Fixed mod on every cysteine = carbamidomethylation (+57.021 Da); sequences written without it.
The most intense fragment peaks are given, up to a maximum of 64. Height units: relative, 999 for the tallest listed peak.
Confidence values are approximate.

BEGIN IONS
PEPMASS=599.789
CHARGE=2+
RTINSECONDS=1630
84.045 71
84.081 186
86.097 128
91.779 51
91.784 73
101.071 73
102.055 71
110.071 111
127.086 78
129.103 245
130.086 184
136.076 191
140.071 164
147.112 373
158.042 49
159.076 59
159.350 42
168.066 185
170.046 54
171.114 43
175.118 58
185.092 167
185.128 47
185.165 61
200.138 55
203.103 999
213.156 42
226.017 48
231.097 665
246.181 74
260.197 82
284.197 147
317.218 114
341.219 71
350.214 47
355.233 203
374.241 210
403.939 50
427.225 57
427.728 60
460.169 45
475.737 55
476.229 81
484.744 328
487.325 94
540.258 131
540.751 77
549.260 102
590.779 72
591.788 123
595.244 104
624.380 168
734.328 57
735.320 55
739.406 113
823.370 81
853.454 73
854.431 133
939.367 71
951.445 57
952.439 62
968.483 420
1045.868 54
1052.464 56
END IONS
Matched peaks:
y1 +K 147.112
y2 +L 260.197
y3 +N 374.241
y4 +I 487.325
y5 +H 624.380
y6 +D 739.406
y7 +N(+0.98) 854.431
y7(2+) 427.728
y8 +N 968.483
y8(2+) 484.744
y9(2+) +E 549.260
b2 +TE 231.097
b4 +NN(+0.98) 460.169
b8 939.367
b9 +L 1052.464
y1-18 129.103
y1-17 130.086
y8-17 951.445
y8-18(2+) 475.737
y8-17(2+) 476.229
y9-18(2+) 540.258
y9-17(2+) 540.751
a2 203.103
precursor-18(2+) 590.779
internal INL 341.219
E-18 immonium 84.045
K-17 immonium 84.081
L/I immonium 86.097
E immonium 102.055
H immonium 110.071
y8-17 isotope 952.439
Plausible peptides:
  TENN(+0.98)DHINLK (0.70)
  TEN(+0.98)NDHINLK (0.30)
The peaks do not settle the modification site.
Taxon: Mus musculus

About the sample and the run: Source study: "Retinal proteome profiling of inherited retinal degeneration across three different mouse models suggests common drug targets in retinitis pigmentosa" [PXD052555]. Origin (species): Mus musculus. Sample details: material: retina; genotype: wild type; health: healthy; time: postnatal day 38; setting: dark rearing to postnatal day 28, then cyclic light rearing for 9 days; sex: male. The peptides result from digestion with trypsin. Instrument: Q Exactive, HCD.